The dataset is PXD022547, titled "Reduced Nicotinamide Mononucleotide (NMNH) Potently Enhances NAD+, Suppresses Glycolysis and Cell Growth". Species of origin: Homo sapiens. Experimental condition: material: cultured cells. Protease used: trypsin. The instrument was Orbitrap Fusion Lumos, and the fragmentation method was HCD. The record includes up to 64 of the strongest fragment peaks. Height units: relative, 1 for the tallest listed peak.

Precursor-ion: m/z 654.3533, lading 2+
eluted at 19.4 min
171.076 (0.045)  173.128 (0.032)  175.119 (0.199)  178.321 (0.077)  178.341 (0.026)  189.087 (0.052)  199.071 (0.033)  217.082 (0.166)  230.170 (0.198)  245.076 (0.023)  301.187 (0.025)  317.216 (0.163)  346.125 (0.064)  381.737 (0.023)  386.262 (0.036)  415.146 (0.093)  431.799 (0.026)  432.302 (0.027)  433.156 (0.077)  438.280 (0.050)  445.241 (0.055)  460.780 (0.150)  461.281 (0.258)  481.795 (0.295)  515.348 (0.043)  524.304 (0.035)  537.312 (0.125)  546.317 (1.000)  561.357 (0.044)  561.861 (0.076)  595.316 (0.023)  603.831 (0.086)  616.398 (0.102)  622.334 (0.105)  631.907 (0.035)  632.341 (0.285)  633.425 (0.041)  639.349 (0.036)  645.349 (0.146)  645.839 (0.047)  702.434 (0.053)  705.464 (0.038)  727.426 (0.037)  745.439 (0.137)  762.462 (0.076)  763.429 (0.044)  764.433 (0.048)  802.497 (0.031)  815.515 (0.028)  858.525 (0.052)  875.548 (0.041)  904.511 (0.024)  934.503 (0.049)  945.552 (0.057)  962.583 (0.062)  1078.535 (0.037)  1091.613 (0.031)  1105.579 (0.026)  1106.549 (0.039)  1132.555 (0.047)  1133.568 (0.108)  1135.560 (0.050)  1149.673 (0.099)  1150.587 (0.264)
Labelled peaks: y1 +R 175.119 | y3 +TK[TMT6plex] 633.425 | y4 +E 762.462 | y4++ 381.737 | y5 +I 875.548 | y5++ 438.280 | y6 +S 962.583 | y6++ 481.795 | y7 +E 1091.613 | y7++ 546.317 | y8++ +D 603.831 | b2 +TD 217.082 | b3 +E 346.125 | b4 +S 433.156 | y2-NH3 515.348 | y3-NH3 616.398 | y4-NH3 745.439 | y5-NH3 858.525 | y6-NH3 945.552 | y7-H2O++ 537.312 | y8-NH3++ 595.316 | b2-H2O 199.071 | b4-H2O 415.146 | a2 189.087 | precursor-H2O++ 645.349 | precursor-NH3++ 645.839 | int DE 245.076 | whole tag 230.170
ID: TDESIETK[TMT6plex]R
Certainty: very strong
Alternative assignments: n/a
PTMs: a TMT 6/10/11-plex tag on K8
Monoisotopic mass: 1306.6931 Da
Precursor mass error: -0.8 ppm
Intensity explained: 57%
From protein: Succinate dehydrogenase assembly factor 2, mitochondrial (SDHAF2, Q9NX18)
Residues: 59-67